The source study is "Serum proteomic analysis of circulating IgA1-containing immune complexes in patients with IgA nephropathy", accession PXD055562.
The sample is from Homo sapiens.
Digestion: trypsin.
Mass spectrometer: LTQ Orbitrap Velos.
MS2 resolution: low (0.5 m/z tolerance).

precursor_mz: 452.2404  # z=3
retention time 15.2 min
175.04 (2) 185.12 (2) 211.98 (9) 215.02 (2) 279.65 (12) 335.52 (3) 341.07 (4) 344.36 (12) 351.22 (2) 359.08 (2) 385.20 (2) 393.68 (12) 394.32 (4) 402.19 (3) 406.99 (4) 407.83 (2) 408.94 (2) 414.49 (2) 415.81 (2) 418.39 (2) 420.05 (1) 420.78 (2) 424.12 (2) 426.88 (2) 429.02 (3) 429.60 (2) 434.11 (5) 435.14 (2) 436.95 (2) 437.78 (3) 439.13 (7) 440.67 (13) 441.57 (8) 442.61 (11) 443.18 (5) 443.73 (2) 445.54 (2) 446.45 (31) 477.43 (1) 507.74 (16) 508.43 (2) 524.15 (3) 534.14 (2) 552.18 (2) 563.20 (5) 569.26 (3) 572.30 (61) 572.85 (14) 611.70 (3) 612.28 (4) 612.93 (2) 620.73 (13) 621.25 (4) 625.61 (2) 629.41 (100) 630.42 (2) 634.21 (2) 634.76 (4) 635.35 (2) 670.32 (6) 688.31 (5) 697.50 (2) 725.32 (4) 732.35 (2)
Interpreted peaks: {"y10^2": 629.41, "y9^2": 572.30, "precursor-H2O^3": 446.45, "y8^2": 507.74, "y10-H2O^2 or y10-NH3^2": 620.73, "y4^2": 279.65, "y6^2": 393.68, "y5^2": 344.36, "b2": 211.98, "b4-NH3": 439.13, "b3": 341.07, "b5": 569.26, "y3": 402.19}
Peptide matches: {"PNEDIVERNIR": "99%"}
Elemental formula: C56H95N19O20 | Intensity explained: 63% | Backbone bonds with an ion: 7 of 10 | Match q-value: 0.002 | Protein match: Immunoglobulin J chain (JCHAIN, P01591) | Location: 51-61 | Measured neutral mass: 1353.699 Da | Cleavage: one end was not made by the enzyme | Residues the ladder does not order: D4-I5, N9-R11